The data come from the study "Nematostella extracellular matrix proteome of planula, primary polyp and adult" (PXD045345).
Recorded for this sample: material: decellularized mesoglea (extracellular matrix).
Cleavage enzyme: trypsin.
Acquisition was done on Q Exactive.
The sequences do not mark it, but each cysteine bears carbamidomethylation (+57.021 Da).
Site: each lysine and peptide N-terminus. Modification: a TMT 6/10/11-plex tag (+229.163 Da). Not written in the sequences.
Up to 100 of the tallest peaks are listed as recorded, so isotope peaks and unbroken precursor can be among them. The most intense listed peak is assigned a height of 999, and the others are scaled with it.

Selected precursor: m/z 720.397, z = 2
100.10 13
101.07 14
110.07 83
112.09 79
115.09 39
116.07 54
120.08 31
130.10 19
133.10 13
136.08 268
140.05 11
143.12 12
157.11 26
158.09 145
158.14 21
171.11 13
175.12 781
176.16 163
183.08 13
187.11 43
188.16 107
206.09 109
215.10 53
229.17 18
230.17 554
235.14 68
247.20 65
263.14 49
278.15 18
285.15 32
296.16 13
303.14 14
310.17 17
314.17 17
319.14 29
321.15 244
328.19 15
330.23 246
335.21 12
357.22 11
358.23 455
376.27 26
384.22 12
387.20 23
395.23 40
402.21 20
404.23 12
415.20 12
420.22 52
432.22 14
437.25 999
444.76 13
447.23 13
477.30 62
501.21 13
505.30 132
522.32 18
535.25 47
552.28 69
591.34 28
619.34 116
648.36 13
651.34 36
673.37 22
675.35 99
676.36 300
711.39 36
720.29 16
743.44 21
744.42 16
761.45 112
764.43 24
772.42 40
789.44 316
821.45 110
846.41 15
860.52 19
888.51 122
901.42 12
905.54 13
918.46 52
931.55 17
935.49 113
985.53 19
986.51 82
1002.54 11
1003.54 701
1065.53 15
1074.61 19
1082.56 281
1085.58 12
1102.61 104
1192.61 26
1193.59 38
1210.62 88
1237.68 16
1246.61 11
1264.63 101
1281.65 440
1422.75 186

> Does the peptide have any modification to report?
No, there is none to report.

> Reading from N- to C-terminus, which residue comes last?
R, arginine.

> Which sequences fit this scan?
QFNGLVDVYR
Confidence: 0.99

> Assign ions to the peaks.
y_1 = 175.12 | y_3 = 437.25 | y_4 = 552.28 | y_5 = 651.34 | y_6 = 764.43 | y_7 = 821.45 | y_8 = 935.49 | y_9 = 1082.56 | b_1 = 358.23 | b_2 = 505.30 | b_3 = 619.34 | b_4 = 676.36 | b_5 = 789.44 | b_6 = 888.51 | b_7 = 1003.54 | b_8 = 1102.61 | y_1-H2O = 157.11 | y_1-NH3 = 158.09 | y_2-NH3 = 321.15 | y_3-NH3 = 420.22 | y_4-NH3 = 535.25 | y_8-NH3 = 918.46 | y_9-NH3 = 1065.53 | b_5-NH3 = 772.42 | b_7-H2O = 985.53 | b_7-NH3 = 986.51 | b_8-NH3 = 1085.58 | a_1 = 330.23 | a_2 = 477.30 | a_3 = 591.34 | a_4 = 648.36 | a_5 = 761.45 | a_6 = 860.52 | a_8 = 1074.61 | prec-H2O²⁺ = 711.39 | int(GL-CO) = 143.12 | int(GL) = 171.11 | int(VD-CO) = 187.11 | int(VD) = 215.10 | int(VY-CO) = 235.14 | int(VY) = 263.14 | int(NGL) = 285.15 | int(VDV) = 314.17 | int(FNG) = 319.14 | int(LVD) = 328.19 | int(NGLV) = 384.22 | int(FNGL) = 432.22 | imm Q = 101.07 | imm R-NH3 = 112.09 | imm F = 120.08 | imm Y = 136.08 | intact tag = 230.17

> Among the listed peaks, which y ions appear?
y1, y3, y4, y5, y6, y7, y8 and y9.